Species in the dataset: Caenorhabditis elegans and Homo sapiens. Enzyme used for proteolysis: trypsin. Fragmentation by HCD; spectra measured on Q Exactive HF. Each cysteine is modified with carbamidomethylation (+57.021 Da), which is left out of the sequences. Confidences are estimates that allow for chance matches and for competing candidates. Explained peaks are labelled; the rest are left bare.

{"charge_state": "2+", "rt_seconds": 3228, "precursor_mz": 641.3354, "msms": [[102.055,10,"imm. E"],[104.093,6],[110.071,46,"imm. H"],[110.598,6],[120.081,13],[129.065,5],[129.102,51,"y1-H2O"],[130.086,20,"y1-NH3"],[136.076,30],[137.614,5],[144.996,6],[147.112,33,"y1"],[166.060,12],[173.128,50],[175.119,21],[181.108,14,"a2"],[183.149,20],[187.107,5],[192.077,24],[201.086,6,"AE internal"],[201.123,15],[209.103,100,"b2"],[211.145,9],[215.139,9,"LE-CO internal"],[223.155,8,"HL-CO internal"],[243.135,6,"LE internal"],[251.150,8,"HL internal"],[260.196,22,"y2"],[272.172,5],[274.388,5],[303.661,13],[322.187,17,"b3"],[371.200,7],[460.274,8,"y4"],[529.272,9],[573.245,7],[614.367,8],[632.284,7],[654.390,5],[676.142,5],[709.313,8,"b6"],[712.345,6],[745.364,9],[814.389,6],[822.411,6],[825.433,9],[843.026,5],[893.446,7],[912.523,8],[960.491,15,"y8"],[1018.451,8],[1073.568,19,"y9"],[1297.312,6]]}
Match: AHLEEEIAELK, confident
Molecular formula: C56H92N14O20
Calculated mass: 1280.6612 Da
Intensity explained: 52%
Cleavages seen: 6 of 10
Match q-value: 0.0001
From protein: Centrosomal protein of 128 kDa (CEP128, Q6ZU80)
Location: 610-620
Organism: Homo sapiens
Residues the ladder does not order: A1-H2, A8-E9